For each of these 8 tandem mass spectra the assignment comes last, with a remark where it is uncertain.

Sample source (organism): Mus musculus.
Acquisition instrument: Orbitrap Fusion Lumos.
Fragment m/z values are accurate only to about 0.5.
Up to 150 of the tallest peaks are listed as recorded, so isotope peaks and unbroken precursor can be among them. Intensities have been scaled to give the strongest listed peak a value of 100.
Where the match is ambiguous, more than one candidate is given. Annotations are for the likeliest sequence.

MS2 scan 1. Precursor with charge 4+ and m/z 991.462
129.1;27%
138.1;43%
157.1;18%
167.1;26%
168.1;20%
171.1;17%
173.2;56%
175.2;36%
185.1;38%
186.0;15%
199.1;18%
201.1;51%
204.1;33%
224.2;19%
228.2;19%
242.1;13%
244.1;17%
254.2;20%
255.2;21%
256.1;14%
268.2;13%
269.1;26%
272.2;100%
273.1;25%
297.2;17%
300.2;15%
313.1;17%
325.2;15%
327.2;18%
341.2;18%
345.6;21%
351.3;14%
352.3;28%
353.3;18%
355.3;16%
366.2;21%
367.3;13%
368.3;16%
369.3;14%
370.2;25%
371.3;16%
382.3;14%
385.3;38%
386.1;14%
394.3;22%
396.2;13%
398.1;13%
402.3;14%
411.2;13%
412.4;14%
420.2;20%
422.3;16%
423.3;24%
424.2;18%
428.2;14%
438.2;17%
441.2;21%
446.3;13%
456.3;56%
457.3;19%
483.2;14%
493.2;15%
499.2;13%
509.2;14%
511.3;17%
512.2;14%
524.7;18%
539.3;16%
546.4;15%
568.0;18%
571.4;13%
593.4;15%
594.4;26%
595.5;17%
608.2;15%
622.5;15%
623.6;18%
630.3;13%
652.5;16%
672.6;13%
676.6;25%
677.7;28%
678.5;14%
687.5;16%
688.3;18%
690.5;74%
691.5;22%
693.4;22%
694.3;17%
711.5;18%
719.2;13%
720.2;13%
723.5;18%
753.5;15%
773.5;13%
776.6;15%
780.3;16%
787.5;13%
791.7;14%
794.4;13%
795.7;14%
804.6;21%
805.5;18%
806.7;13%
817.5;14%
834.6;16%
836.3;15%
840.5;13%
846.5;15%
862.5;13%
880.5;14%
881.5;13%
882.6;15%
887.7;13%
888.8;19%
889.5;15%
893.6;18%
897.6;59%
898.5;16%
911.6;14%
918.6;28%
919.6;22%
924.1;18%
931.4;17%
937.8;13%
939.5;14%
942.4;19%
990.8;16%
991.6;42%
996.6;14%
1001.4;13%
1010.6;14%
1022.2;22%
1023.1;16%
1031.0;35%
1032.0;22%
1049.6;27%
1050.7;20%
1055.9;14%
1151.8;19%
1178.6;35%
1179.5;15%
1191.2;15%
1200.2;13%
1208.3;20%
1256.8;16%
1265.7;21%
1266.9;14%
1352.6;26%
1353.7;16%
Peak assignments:
175.2  y1 +R
272.2  y2 +P
385.3  y3 +I
456.3  y4 +A
593.4  y5 +H
690.5  y6 +P
918.6  y8 +NN
1049.6  y9 +M
1178.6  y10 +E
1352.6  y12 +SS
897.6  y17 2+
201.1  b2 +TV
300.2  b3 +V
711.5  b8
254.2  y2-H2O
368.3  y3-NH3
1031.0  y20-H3PO4 2+
173.2  a2
1265.7  y11 or y25-H3PO4 2+
386.1  y3 13C
457.3  y4 13C
691.5  y6 13C
1050.7  y9 13C
1179.5  y10 13C
1353.7  y12 13C
Putative IDs:
- TVVGPSVAPGNTAPSPSSPTS[+79.9663]PTPDGTASSEMNNPHAIPR | 0.50
- TVVGPSVAPGNTAPSPSSPTSPT[+79.9663]PDGTASSEMNNPHAIPR | 0.25
- TVVGPSVAPGNTAPS[+79.9663]PSSPTSPTPDGTASSEMNNPHAIPR | 0.05
- TVVGPSVAPGNTAPSPSS[+79.9663]PTSPTPDGTASSEMNNPHAIPR | 0.05
These differ only in where the modification sits.

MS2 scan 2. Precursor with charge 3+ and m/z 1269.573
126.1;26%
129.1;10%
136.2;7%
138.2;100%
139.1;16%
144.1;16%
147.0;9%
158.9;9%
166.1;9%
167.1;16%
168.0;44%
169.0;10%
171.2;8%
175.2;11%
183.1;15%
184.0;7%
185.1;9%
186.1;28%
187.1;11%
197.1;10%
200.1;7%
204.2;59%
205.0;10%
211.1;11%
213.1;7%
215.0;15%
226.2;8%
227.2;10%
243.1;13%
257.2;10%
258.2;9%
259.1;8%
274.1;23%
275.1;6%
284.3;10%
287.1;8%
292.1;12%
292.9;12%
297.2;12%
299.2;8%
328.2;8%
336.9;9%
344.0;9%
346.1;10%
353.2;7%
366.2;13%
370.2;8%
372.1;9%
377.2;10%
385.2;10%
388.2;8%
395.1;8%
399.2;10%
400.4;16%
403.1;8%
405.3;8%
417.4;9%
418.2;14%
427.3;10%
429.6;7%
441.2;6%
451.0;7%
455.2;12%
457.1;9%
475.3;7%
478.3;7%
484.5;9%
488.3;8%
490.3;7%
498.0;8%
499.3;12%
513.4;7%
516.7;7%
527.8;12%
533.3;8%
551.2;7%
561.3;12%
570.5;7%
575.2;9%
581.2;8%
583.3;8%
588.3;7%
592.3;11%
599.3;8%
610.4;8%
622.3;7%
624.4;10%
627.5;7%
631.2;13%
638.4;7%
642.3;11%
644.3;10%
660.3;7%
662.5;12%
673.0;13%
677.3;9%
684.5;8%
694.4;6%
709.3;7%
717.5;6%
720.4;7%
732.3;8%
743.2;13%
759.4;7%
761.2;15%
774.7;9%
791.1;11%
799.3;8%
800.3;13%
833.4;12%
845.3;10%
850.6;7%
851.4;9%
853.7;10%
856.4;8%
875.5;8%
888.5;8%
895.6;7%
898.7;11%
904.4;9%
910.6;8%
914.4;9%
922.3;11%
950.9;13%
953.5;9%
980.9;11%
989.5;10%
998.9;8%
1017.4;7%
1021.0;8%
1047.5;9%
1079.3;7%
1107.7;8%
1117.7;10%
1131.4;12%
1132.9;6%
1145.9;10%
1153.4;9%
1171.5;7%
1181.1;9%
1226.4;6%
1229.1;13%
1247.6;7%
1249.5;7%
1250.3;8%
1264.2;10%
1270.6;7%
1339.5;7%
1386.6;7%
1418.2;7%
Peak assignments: none
Putative IDs: unidentified

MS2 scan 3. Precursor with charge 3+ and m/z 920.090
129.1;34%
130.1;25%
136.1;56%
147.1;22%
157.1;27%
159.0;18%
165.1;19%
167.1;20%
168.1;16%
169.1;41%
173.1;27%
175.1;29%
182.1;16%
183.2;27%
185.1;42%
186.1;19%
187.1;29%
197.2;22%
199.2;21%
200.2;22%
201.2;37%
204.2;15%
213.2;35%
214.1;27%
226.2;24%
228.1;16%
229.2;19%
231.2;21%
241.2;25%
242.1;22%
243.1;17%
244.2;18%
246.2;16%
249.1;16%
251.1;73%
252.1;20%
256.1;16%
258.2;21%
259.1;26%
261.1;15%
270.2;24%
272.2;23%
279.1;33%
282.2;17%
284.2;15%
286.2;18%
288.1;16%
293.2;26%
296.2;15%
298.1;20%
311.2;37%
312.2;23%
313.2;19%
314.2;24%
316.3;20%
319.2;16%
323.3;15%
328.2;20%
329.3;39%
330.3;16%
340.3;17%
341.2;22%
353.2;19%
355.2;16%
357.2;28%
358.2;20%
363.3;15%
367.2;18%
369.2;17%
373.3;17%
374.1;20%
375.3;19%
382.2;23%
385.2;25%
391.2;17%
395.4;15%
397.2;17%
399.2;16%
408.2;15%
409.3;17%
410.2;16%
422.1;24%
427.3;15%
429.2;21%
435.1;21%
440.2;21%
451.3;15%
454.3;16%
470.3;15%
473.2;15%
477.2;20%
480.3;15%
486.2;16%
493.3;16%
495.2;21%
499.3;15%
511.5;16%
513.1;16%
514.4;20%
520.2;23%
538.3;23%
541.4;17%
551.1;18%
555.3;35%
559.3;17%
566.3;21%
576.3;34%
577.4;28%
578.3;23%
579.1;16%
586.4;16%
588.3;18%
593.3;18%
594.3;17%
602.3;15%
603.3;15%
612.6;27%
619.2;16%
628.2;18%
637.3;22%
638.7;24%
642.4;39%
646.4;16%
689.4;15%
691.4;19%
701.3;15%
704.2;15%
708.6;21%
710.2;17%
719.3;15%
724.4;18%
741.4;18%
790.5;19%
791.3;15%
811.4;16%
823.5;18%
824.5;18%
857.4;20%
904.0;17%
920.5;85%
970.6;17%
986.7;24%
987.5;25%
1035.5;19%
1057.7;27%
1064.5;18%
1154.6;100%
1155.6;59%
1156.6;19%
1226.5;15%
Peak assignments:
175.1  y1 +R
329.3  y3 +PG
555.3  y5 +PE
642.4  y6 +S
857.4  y8 +SQ
970.6  y9 +L
1057.7  y10 +S
1154.6  y11 +P
213.2  b2 +DP
566.3  b5 +PQQ
823.5  b8 +SGL
311.2  y3-H2O
1064.5  b11-H2O
185.1  a2
282.2  a3
1155.6  y11 13C
Putative IDs:
- DPPQQSGLGDSLES[+79.9663]IPSLSQSPEPGR | 0.45
- DPPQQSGLGDS[+79.9663]LESIPSLSQSPEPGR | 0.30
- DPPQQS[+79.9663]GLGDSLESIPSLSQSPEPGR | 0.25
These differ only in where the modification sits.

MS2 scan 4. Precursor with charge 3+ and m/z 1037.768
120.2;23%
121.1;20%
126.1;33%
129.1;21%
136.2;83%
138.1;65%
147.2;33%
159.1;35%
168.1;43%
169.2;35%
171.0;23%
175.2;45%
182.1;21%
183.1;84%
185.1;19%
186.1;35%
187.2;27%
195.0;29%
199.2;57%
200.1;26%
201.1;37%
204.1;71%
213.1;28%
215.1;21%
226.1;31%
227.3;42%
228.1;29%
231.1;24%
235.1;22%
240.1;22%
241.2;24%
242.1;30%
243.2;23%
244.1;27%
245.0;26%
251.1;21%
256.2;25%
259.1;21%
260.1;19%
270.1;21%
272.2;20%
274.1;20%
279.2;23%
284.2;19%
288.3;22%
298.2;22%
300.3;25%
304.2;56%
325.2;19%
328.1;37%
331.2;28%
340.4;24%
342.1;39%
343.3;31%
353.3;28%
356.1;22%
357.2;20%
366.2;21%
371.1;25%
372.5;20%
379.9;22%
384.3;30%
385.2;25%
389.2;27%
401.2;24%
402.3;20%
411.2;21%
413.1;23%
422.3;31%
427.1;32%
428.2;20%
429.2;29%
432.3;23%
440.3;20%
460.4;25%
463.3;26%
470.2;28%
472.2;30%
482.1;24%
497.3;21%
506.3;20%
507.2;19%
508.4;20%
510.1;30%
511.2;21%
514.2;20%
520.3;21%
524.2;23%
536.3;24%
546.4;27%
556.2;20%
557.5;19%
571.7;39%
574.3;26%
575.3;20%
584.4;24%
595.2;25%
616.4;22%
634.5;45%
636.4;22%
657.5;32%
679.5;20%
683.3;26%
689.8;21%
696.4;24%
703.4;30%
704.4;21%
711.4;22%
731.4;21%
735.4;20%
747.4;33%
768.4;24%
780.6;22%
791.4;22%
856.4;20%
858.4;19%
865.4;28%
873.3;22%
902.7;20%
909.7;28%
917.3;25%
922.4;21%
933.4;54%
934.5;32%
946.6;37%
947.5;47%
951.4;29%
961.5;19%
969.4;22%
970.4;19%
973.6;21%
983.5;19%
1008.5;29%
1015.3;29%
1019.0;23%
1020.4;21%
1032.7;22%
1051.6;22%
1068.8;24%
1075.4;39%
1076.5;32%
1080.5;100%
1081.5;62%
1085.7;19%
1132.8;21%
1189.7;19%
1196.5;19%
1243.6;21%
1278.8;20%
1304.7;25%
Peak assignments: none
Putative IDs: unidentified

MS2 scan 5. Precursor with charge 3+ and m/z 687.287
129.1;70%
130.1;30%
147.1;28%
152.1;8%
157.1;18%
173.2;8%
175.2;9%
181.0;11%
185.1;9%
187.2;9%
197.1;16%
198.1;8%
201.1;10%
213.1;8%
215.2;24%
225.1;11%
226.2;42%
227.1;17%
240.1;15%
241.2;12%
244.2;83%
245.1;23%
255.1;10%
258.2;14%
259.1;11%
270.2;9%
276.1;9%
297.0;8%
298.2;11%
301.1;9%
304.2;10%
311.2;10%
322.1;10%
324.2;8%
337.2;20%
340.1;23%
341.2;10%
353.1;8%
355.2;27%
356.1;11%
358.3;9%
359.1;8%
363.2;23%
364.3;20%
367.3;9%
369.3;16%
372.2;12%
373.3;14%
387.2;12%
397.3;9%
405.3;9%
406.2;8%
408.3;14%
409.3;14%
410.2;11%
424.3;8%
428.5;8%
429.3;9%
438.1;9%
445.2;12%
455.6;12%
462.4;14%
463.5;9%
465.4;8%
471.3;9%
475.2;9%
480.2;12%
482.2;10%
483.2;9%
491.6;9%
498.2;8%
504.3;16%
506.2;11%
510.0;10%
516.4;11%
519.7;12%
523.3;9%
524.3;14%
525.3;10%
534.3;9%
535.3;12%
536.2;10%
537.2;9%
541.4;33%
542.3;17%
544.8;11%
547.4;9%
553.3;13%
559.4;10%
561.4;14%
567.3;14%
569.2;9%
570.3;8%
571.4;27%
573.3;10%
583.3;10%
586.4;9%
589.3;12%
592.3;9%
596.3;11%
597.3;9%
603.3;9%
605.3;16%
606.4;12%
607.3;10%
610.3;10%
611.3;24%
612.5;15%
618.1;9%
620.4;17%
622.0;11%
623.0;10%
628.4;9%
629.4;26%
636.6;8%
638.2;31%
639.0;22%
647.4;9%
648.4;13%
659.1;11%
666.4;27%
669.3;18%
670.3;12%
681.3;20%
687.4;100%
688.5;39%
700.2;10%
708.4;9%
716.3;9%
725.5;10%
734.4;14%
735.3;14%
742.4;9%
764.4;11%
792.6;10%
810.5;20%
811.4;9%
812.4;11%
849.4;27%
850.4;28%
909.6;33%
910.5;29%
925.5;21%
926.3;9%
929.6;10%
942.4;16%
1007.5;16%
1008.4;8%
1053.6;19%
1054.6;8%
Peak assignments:
147.1  y1 +K
244.2  y2 +P
373.3  y3 +E
541.4  y5 +PA
708.4  y6 +S[+79.9663]
504.3  y9 2+ +PSD
226.2  b2 +KP
355.2  b3 +E
567.3  b5 +PD
681.3  b7 +GG
810.5  b8 +E
925.5  b9 +D
129.1  y1-H2O
812.4  y8-H3PO4
337.2  b3-H2O
610.3  y6-H3PO4 or b12-H2O 2+
811.4  b8 13C
926.3  b9 13C
Putative IDs:
- KPEPDGGEDQPSDS[+79.9663]PAEPK | 0.85
- KPEPDGGEDQPS[+79.9663]DSPAEPK | 0.15
These differ only in where the modification sits.

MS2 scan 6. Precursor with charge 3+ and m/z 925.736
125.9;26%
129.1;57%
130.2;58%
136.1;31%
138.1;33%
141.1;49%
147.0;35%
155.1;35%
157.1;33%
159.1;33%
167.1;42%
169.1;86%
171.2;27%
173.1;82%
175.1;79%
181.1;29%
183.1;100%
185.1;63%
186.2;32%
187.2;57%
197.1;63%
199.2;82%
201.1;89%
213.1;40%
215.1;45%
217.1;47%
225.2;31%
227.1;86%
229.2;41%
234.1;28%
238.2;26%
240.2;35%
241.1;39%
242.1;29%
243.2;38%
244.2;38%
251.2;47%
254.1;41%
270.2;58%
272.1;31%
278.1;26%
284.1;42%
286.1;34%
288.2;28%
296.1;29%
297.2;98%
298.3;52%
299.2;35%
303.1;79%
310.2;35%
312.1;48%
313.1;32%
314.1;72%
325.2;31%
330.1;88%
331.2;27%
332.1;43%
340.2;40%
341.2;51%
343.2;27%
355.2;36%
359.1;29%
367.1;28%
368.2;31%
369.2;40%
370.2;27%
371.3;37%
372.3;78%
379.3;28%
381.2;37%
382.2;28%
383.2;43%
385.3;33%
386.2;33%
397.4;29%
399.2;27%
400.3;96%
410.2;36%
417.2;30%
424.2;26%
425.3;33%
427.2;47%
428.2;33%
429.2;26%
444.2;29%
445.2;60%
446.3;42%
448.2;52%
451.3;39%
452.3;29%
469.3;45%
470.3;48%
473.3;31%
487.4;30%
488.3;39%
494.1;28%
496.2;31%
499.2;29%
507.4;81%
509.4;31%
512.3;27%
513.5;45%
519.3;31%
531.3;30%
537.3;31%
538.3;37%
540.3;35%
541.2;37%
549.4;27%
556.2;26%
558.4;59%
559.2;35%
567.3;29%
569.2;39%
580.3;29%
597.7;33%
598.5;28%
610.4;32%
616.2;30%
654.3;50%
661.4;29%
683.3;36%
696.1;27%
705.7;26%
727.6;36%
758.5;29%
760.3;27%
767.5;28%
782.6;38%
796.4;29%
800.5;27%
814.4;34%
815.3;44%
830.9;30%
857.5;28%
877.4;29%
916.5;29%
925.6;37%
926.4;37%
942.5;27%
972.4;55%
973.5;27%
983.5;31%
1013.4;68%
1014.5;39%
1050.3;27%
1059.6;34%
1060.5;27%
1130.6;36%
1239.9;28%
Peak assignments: none
Putative IDs: no peptide assigned

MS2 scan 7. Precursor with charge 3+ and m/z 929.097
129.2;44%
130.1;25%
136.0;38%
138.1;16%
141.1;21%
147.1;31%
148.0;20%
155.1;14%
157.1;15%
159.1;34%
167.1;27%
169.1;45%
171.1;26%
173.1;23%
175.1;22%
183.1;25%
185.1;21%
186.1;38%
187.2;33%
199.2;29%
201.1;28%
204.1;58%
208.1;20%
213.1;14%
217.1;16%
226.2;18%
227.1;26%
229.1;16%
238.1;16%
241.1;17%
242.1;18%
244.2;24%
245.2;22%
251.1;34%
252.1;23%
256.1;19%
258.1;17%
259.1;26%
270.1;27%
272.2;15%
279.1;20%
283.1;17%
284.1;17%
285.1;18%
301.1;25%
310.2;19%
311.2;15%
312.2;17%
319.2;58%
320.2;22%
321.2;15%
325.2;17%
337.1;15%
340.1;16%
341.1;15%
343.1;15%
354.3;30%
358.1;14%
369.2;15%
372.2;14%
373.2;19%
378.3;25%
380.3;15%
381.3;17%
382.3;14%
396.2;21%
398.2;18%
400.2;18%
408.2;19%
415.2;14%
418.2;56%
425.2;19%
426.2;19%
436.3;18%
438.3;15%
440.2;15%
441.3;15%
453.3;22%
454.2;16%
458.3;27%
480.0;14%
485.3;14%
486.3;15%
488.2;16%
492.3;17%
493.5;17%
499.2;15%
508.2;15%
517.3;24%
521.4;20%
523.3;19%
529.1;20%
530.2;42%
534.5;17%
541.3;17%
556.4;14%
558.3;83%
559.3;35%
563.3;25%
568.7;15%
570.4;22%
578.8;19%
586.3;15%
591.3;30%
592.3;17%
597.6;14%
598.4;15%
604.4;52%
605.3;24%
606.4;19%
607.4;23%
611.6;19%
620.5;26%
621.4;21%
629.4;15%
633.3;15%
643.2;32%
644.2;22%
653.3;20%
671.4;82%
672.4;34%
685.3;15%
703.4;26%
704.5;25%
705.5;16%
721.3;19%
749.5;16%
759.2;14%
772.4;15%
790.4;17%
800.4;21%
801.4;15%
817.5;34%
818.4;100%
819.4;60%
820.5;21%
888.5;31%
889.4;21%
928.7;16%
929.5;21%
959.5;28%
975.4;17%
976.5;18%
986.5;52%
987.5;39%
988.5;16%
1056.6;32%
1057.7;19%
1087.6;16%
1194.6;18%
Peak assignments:
147.1  y1 +K
204.1  y2 +G
319.2  y3 +D
418.2  y4 +V
517.3  y5 +V
604.4  y6 +S
703.4  y7 +V
817.5  y8 +N
888.5  y9 +A
959.5  y10 +A
1056.6  y11 +P
558.3  b5
671.4  b6 +I
818.4  b7 +F
986.5  b9 +PA
129.2  y1-H2O
186.1  y2-H2O
301.1  y3-H2O
169.1  b2-H2O
256.1  b3-H2O
653.3  b6-H2O
629.4  b12-H3PO4 2+
159.1  a2
800.4  b7-H2O or y8-NH3
559.3  b5 13C
605.3  y6 13C
672.4  b6 13C
819.4  b7 13C
889.4  y9 13C
987.5  b9 13C
1057.7  y11 13C
Putative IDs:
- DASFHIFPAT[+79.9663]STAESSPAANVSVVDGK | 0.70
- DASFHIFPATS[+79.9663]TAESSPAANVSVVDGK | 0.10
- DASFHIFPATSTAESS[+79.9663]PAANVSVVDGK | 0.10
These differ only in where the modification sits.

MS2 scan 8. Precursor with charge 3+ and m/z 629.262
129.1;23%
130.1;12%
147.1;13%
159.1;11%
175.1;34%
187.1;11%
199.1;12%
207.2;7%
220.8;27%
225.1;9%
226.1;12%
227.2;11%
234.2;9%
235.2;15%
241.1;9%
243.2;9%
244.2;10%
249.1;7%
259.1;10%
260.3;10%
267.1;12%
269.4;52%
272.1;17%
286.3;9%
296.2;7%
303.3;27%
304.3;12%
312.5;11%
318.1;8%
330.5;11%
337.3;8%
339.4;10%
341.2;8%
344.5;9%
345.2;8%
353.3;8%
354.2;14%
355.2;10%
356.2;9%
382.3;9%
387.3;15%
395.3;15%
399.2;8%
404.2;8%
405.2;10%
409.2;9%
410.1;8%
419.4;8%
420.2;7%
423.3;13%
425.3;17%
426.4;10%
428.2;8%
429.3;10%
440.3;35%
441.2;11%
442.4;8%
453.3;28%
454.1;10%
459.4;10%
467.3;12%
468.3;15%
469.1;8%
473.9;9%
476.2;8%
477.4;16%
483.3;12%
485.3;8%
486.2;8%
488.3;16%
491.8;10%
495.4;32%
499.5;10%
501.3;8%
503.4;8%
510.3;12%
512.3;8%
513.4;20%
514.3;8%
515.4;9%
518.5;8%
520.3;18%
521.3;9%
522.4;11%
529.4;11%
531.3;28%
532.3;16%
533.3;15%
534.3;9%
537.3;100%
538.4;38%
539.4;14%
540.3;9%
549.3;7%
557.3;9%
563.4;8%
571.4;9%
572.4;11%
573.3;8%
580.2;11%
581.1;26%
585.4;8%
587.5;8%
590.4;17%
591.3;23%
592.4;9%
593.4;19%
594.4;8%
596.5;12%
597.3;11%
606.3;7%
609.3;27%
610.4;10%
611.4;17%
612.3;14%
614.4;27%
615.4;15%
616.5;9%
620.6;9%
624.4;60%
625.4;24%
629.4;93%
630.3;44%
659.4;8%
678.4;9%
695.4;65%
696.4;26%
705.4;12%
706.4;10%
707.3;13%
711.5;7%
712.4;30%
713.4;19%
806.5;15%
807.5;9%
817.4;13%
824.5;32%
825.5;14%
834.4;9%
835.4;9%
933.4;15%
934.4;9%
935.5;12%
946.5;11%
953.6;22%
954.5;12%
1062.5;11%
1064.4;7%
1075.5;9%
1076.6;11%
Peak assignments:
175.1  y1 +R
303.3  y2 +Q
440.3  y3 +H
537.3  y4 +P
269.4  y4 2+
624.4  y5 +S
695.4  y6 +A
824.5  y7 +E
953.6  y8 +E
477.4  y8 2+
590.4  y10 2+ +PE
187.1  b2 +VS
453.3  b4 +EH
707.3  b6 +SS[+79.9663]
933.4  b8 +PE
467.3  b8 2+
1062.5  b9 +E
286.3  y2-NH3
423.3  y3-NH3
520.3  y4-NH3
606.3  y5-H2O
678.4  y6-NH3
806.5  y7-H2O
609.3  b6-H3PO4
596.5  b10 2+ or y15 3+
441.2  y3 13C
454.1  b4 13C
538.4  y4 13C
610.4  b6-H3PO4 13C
625.4  y5 13C
696.4  y6 13C
825.5  y7 13C
934.4  b8 13C
954.5  y8 13C
Putative IDs:
- VSEHSS[+79.9663]PEEEASPHQR | 0.65
- VSEHS[+79.9663]SPEEEASPHQR | 0.30
These differ only in where the modification sits.